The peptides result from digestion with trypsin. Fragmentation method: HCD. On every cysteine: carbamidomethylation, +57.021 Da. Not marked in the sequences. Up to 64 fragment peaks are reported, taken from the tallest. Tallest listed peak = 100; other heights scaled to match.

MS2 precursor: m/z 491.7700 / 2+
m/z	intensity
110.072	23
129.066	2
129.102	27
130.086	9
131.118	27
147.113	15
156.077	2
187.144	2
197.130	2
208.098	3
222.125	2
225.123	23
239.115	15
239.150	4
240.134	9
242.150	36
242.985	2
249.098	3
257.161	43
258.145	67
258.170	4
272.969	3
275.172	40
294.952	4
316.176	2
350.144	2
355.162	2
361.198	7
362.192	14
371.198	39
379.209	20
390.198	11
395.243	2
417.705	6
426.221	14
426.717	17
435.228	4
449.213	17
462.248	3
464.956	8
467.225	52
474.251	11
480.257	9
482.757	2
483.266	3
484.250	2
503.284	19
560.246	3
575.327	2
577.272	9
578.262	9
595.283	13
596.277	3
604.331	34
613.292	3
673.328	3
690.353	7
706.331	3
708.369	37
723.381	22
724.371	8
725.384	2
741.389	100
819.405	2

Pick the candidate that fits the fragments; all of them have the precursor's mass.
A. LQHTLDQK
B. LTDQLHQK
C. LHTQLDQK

Option A.

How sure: high, 99%
Peak annotations: 110.072 (H immonium) | 129.102 (y1-18) | 130.086 (y1-17) | 147.113 (y1) | 225.123 (b2-17) | 239.115 (internal HT) | 242.150 (b2) | 257.161 (y2-18) | 258.145 (y2-17) | 275.172 (y2) | 361.198 (b3-18) | 362.192 (y6-18^2) | 371.198 (y6^2) | 379.209 (b3) | 390.198 (y3) | 426.221 (y7-18^2) | 426.717 (y7-17^2) | 435.228 (y7^2) | 462.248 (b4-18) | 467.225 (internal HTLD) | 480.257 (b4) | 503.284 (y4) | 575.327 (b5-18) | 604.331 (y5) | 690.353 (b6-18) | 708.369 (b6) | 723.381 (y6-18) | 741.389 (y6) | 819.405 (b7-17)